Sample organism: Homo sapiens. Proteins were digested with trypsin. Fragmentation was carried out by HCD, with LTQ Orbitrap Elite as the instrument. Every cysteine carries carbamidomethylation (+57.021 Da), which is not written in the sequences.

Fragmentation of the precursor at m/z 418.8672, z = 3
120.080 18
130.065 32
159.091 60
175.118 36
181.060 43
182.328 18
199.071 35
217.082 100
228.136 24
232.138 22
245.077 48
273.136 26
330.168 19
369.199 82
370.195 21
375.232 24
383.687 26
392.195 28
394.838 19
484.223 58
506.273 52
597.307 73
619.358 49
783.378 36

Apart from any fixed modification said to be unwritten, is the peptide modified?
No reportable modification.

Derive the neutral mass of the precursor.
Applying (m/z − 1.00728) × 3 yields 1253.580 Da.

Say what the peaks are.
175.118 (y1+ +R), 232.138 (y2+ +G), 369.199 (y3+ +H), 484.223 (y4+ +D), 597.307 (y5+ +L), 783.378 (y6+ +W), 392.195 (y6++), 245.077 (b2+ +DE), 383.687 (y6-NH3++), 217.082 (a2+), 330.168 (a3+), 159.091 (imm(W))

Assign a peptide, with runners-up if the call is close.
DELNWLDHGR, probability 0.99

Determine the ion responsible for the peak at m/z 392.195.
For m/z 392.195, the assignment is y6++: the last 6 residues (WLDHGR), charge 2+.

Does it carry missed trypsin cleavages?
Missed cleavages: none.